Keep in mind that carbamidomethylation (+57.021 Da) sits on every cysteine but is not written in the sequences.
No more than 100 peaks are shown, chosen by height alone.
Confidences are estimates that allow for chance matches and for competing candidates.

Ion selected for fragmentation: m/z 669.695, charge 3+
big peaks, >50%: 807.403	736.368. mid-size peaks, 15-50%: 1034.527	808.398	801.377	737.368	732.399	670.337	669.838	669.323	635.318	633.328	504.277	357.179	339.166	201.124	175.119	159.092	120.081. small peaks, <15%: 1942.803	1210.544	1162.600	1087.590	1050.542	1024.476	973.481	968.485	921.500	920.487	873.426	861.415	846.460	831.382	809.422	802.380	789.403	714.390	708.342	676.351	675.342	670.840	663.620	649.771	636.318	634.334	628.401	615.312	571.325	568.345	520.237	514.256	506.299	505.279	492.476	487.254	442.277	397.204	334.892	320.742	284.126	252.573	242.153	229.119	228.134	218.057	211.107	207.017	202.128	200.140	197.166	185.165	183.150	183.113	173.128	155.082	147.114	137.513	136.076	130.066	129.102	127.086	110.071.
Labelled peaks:
y1 175.119
y4 504.277
y5 635.318
y6 736.368
y7 807.403
y8 920.487
y9 1034.527
y10 1162.600
b2 229.119
b3 357.179
b4 520.237
b5 633.328
b6 732.399
b9 1087.590
y4-NH3 487.254
y7-H2O 789.403
b2-H2O 211.107
b3-H2O 339.166
b5-H2O 615.312
b6-H2O 714.390
a2 201.124
int. VQ-CO 200.140
int. VQ 228.134
int. LQ 242.153
Y immonium 136.076
a2 13C 202.128
y4 13C 505.279
b5 13C 634.334
y5 13C 636.318
y6 13C 737.368
Putative IDs: {"EVQYIVLQNIATMSIER": "99%"}
Modifications: none; Molecular formula: C88H147N23O28S; Monoisotopic mass: 2006.0507 Da; Share of listed intensity explained: 48%; Bond coverage: 13 of 16; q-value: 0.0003; Organism: Mus musculus; Neutral mass: 2006.063 Da; Stretches of unproven order: E1-V2, S14-E16

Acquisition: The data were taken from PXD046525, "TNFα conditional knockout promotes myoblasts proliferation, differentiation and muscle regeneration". organism=Mus musculus. Experimental condition: material: primary myoblasts; genotype: floxed control (Tnf flox); time: 2 days differentiation; extract: cytoplasmic protein fraction. Digest: trypsin. Acquisition details: instrument Orbitrap Exploris 480, fragmentation HCD.